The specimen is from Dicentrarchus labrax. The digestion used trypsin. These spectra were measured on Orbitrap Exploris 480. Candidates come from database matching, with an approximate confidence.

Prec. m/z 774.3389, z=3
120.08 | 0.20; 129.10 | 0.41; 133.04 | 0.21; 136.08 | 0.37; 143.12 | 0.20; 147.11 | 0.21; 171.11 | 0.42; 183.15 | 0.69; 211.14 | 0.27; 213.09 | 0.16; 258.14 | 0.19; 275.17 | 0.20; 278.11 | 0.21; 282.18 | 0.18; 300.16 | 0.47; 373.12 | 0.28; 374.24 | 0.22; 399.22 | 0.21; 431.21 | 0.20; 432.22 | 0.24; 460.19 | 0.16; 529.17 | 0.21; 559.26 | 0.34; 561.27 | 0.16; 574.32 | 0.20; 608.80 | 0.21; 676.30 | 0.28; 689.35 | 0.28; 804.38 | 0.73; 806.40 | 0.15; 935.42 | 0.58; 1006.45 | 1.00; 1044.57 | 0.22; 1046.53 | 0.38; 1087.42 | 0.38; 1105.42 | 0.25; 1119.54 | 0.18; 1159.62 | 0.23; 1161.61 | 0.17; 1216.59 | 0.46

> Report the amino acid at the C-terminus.
Lysine (K).

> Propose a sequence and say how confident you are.
VAEVC[Carbamidomethyl]PDC[Carbamidomethyl]SSPIAMDN[Deamidated]AEVQK [very high]

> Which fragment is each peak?
147.11  y1 +K
275.17  y2 +Q
374.24  y3 +V
574.32  y5 +AE
689.35  y6 +N[Deamidated]
804.38  y7 +D
935.42  y8 +M
1006.45  y9 +A
1119.54  y10 +I
1216.59  y11 +P
608.80  y11++
171.11  b2 +VA
300.16  b3 +E
399.22  b4 +V
559.26  b5 +C[Carbamidomethyl]
1105.42  b10
129.10  y1-H2O
258.14  y2-NH3
1087.42  b10-H2O
143.12  a2
183.15  internal PI-CO
211.14  internal PI
213.09  internal PD
282.18  internal PIA
373.12  internal C[Carbamidomethyl]PD
460.19  internal AEVC[Carbamidomethyl]
133.04  immonium C(cam)

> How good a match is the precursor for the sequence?
The mass error is -3.1 ppm, as the calculated m/z is 774.3413.

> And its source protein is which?
Cystatin fetuin-B-type domain-containing protein (A0A8P4G3X5), residues 145 to 165.

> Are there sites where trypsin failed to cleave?
None were missed.

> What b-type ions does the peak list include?
b2, b3, b4, b5 and b10.